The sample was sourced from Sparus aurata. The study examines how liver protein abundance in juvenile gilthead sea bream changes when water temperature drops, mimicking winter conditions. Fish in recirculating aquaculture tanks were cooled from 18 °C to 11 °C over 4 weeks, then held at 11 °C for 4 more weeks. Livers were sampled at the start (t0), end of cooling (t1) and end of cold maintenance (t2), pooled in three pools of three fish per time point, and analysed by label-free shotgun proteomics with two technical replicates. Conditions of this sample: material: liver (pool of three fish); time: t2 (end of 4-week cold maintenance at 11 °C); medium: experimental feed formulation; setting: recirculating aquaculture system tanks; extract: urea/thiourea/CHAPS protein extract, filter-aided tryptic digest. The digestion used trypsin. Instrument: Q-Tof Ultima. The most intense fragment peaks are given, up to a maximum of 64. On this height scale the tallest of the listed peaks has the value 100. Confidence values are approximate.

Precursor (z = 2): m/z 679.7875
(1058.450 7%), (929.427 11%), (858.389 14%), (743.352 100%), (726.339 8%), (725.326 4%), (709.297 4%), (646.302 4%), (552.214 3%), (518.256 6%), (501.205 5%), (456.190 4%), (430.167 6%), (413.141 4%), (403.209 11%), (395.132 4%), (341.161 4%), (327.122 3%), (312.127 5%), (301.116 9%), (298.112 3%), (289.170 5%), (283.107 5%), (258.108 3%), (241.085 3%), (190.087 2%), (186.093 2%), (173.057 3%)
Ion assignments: 289.170 [y2], 403.209 [y3], 518.256 [y4], 646.302 [y5], 743.352 [y6], 858.389 [y7], 929.427 [y8], 1058.450 [y9], 173.057 [b2], 301.116 [b3], 430.167 [b4], 501.205 [b5], 725.326 [y6-H2O], 726.339 [y6-NH3], 283.107 [b3-H2O], 413.141 [b4-NH3], 186.093 [int(GQ)]
Call: DGQEADPQDNNR
ID confidence: 0.99
Modified residues: none; Elemental formula: C51H79N19O25; Calculated monoisotopic mass: 1357.5494 Da; Explained intensity: 85%; Bond coverage: 9 of 11; From protein: Leukotriene A(4) hydrolase (LTA4H, A0A671UCF5); Protein positions: 173-184; Organism: Sparus aurata; Neutral mass: 1357.560 Da